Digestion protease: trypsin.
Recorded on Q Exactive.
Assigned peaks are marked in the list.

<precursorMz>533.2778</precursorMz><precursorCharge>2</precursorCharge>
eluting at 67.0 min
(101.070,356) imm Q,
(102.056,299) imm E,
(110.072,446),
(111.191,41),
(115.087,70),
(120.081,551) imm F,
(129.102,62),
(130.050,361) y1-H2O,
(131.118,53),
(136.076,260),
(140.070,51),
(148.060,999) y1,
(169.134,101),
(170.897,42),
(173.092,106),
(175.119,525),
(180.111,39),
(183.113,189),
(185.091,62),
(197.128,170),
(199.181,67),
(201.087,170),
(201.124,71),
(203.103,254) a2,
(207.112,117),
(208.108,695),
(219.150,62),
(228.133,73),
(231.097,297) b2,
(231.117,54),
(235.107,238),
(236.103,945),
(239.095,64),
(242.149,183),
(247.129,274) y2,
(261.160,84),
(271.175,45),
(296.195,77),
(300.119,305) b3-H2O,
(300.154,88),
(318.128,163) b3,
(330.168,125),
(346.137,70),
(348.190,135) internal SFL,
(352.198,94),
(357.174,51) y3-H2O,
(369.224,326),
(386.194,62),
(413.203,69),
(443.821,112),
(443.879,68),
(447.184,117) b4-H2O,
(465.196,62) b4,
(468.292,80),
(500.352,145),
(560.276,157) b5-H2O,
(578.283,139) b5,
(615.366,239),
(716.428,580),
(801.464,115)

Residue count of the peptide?
It has 9 residues.

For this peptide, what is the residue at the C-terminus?
Glutamate, symbol E.

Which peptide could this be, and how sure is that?
TESFLLQVE (almost certain, 99%)

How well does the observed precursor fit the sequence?
The calculated m/z comes out at 533.2768, for an error of +1.9 ppm.

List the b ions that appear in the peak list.
b2, b3, b4 and b5.

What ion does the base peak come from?
m/z 148.060 is identified as y1, representing the last residue (E), charge 1+.

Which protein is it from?
Uncharacterized protein (TPHV1_30062, A0A0B7GX59, Treponema phagedenis), residues 276 to 284; it is shared, with other genes numbering 1.